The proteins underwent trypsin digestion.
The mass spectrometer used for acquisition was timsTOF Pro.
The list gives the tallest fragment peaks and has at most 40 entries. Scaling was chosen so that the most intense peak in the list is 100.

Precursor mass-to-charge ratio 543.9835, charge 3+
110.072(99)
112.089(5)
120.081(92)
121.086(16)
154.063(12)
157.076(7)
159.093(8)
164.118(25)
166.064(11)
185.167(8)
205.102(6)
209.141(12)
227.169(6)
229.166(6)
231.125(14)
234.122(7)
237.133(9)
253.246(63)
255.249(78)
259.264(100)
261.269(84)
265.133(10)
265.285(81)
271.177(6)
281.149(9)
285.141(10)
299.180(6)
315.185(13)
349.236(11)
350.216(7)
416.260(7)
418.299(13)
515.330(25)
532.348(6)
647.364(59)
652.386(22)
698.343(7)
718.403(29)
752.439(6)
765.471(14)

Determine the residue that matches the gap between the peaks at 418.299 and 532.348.
The gap comes to 114.049. The residue that fits is asparagine (N), residue mass 114.043.

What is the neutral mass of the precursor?
It comes to 1628.929 Da, via (m/z − 1.00728) × 3.

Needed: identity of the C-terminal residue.
R = arginine.

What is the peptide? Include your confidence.
* (tmtpro)-INDAFLHVIQR (high, 99%)

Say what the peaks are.
mz,ion
110.072,imm. H
120.081,imm. F
121.086,imm. F isotope
350.216,int. LHV
416.260,y3+
418.299,b1+
515.330,y4+
532.348,b2+
647.364,b3+
652.386,y5+
718.403,b4+
765.471,y6+

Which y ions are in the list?
y3, y4, y5 and y6.